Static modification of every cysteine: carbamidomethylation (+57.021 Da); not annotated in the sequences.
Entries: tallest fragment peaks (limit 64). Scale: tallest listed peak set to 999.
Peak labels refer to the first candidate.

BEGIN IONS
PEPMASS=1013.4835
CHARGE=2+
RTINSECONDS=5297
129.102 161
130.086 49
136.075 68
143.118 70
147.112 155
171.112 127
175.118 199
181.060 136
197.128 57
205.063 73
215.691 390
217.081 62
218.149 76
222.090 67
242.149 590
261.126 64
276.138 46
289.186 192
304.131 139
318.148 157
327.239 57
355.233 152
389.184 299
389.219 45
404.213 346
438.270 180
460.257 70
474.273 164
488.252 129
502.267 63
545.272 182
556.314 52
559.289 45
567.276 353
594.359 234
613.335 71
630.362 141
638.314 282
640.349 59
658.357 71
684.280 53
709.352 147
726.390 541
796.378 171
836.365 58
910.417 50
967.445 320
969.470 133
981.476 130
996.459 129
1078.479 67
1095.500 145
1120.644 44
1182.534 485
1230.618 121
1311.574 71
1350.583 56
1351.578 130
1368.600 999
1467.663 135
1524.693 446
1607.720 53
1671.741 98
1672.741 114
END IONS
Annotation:
mz,ion
147.112,y_1 +K
218.149,y_2 +A
289.186,y_3 +A
404.213,y_4 +D
567.276,y_5 +Y
638.314,y_6 +A
709.352,y_7 +A
796.378,y_8 +S
910.417,y_9 +N
967.445,y_10 +G
1095.500,y_11 +Q
1182.534,y_12 +S
1311.574,y_13 +E
1368.600,y_14 +G
1467.663,y_15 +V
1524.693,y_16 +G
836.365,y_17^2 +M[Oxidation]
171.112,b_2 +GL
242.149,b_3 +A
355.233,b_4 +L
502.267,b_5 +M[Oxidation]
559.289,b_6 +G
658.357,b_7 +V
129.102,y_1-H2O
130.086,y_1-NH3
1078.479,y_11-NH3
1350.583,y_14-H2O
1351.578,y_14-NH3
1607.720,y_17-CH4SO
438.270,b_5-CH4SO
594.359,b_7-CH4SO
640.349,b_7-H2O
143.118,a_2
327.239,a_4
474.273,a_5
630.362,a_7
981.476,p-CH4SO^2
205.063,internal-M[Oxidation]G
217.081,internal-ES
261.126,internal-LM[Oxidation]
304.131,internal-M[Oxidation]GV
318.148,internal-LM[Oxidation]G
389.184,internal-ALM[Oxidation]G
136.075,imm(Y)
Peptide call: GLALM[Oxidation]GVGESQGNSAAYDAAK
Confidence: secure
Alternatives: none
Mods: oxidation on M5
Monoisotopic mass: 2024.9473 Da
Precursor error: +2.5 ppm
Explained intensity: 75%
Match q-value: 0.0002
Neutral mass: 2024.952 Da

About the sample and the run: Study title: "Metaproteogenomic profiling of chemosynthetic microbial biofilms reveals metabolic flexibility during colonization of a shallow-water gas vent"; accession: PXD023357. The peptides result from digestion with trypsin.